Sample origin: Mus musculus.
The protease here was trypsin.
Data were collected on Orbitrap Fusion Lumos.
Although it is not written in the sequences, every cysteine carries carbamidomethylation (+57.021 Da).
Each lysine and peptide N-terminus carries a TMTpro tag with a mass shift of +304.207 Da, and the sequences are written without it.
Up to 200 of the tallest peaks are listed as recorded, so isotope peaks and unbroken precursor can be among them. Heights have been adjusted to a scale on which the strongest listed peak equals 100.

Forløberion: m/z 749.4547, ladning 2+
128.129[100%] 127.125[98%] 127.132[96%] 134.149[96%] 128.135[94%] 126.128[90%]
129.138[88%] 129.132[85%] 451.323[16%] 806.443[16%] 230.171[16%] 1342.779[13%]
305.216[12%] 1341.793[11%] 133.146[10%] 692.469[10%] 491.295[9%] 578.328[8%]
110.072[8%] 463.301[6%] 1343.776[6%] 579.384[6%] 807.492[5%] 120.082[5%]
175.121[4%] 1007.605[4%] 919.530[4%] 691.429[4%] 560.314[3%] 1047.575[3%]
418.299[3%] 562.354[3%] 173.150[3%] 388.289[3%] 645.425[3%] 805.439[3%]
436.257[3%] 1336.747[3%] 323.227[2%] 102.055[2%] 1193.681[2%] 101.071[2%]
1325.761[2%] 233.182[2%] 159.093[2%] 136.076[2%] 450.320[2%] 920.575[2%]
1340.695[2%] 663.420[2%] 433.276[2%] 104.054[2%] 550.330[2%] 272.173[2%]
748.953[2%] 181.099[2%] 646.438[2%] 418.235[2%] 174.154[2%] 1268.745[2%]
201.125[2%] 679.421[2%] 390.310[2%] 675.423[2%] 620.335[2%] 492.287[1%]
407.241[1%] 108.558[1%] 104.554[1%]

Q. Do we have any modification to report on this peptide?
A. Negative.

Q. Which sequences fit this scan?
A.
1. WSIDLQK (99%)

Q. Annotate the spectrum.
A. 101.071 [imm Q]; 126.128 [tag reporter]; 127.125 [tag reporter]; 127.132 [tag reporter]; 128.129 [tag reporter]; 128.135 [tag reporter]; 129.132 [tag reporter]; 129.138 [tag reporter]; 133.146 [tag reporter]; 134.149 [tag reporter]; 159.093 [imm W]; 201.125 [SI internal]; 305.216 [cleaved tag]; 451.323 [y1]; 463.301 [a1]; 491.295 [b1]; 550.330 [a2]; 560.314 [b2-H2O]; 562.354 [y2-NH3]; 578.328 [b2]; 579.384 [y2]; 663.420 [a3]; 692.469 [y3]; 806.443 [b4]; 807.492 [y4]; 919.530 [b5]; 920.575 [y5]; 1007.605 [y6]; 1047.575 [b6]

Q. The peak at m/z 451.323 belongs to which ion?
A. mz=451.323; ion=y1; description=the last residue (K), charge 1+

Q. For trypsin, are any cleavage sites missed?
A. No site was missed.

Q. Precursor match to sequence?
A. Since the calculated m/z is 749.4497, the error works out to +6.7 ppm.

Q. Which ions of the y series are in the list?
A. y1, y2, y3, y4, y5 and y6.